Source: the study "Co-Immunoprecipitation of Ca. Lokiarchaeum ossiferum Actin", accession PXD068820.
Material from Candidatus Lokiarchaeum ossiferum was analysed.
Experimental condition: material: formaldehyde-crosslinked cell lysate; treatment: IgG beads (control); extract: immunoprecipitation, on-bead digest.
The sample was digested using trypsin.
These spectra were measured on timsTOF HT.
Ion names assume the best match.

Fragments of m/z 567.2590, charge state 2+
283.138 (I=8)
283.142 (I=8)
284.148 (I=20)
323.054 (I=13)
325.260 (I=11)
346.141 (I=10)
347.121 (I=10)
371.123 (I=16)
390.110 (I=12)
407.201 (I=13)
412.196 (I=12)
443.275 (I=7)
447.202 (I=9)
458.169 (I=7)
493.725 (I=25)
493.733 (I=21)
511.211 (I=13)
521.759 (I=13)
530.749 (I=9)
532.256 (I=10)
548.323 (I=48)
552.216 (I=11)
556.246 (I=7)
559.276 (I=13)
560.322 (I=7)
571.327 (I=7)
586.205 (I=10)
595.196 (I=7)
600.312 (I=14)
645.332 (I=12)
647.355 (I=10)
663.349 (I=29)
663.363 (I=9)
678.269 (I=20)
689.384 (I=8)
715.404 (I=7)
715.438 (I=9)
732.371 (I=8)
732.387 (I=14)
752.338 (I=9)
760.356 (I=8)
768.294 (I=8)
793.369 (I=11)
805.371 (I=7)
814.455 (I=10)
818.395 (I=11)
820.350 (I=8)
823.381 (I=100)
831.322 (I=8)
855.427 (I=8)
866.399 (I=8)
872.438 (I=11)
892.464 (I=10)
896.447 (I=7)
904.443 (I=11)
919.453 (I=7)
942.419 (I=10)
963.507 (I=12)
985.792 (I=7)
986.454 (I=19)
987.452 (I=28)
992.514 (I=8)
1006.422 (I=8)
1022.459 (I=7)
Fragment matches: a(2) at 283.142, y(6)(2+) at 412.196, y(7)(2+) at 493.725, y(4) at 548.323, internal YC[Carbamidomethyl]DI at 552.216, b(4) at 586.205, y(5)-H2O at 645.332, y(5) at 663.349, y(6)-H2O at 805.371, y(6) at 823.381, y(7) at 986.454
Likeliest peptide: FYC[Carbamidomethyl]DIC[Carbamidomethyl]KK (high)
Chemical formula: C50H76N12O14S2 | Calculated mass: 1132.5045 Da | Mass error: -1.0 ppm | Intensity explained: 34% | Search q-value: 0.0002 | Measured neutral mass: 1132.503 Da | Stretches of unproven order: I5-K8